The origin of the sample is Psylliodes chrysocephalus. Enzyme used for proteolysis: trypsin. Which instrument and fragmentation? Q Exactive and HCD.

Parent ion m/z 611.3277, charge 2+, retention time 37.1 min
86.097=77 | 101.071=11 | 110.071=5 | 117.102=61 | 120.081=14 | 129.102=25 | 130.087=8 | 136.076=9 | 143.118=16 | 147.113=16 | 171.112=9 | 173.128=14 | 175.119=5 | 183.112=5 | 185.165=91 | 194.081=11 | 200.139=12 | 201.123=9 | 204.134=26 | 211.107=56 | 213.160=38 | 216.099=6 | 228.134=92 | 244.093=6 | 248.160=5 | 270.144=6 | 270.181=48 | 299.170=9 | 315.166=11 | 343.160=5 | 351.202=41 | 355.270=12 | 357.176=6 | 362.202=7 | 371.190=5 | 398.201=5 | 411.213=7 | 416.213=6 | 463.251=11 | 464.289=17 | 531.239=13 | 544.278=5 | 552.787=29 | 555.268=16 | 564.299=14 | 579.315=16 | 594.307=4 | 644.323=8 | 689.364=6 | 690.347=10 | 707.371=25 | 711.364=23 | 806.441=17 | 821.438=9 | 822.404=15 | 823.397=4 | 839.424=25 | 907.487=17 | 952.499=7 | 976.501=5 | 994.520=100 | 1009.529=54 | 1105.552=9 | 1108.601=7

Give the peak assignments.
imm(L/I)	86.097
imm(Q)	101.071
imm(F)	120.081
y1-H2O	129.102
y1-NH3	130.087
y1	147.113
internal TV-CO	173.128
internal TV-H2O	183.112
a2	200.139
internal TV	201.123
y2	204.134
b2-NH3	211.107
internal QS	216.099
b2	228.134
internal QD	244.093
b3	315.166
internal VQD	343.160
y3	351.202
internal QDI	357.176
b4-H2O	398.201
b4	416.213
y4	464.289
y10-H2O++	552.787
y5	579.315
y6-H2O	689.364
y6-NH3	690.347
y6	707.371
y7	806.441
y8	907.487
y9-H2O	976.501
y9	994.520
y10-NH3	1105.552

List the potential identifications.
VQSTVQDIFGK
Est. probability: 0.99

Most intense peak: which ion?
m/z 994.520 is y9: the last 9 residues (STVQDIFGK), charge 1+.

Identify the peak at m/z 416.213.
That's b4 at m/z 416.213, in other words the first 4 residues (VQST), charge 1+.

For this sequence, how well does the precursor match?
theoretical_mz=611.3273; error=+0.6 ppm.

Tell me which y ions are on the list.
y1, y2, y3, y4, y5, y6, y7, y8 and y9.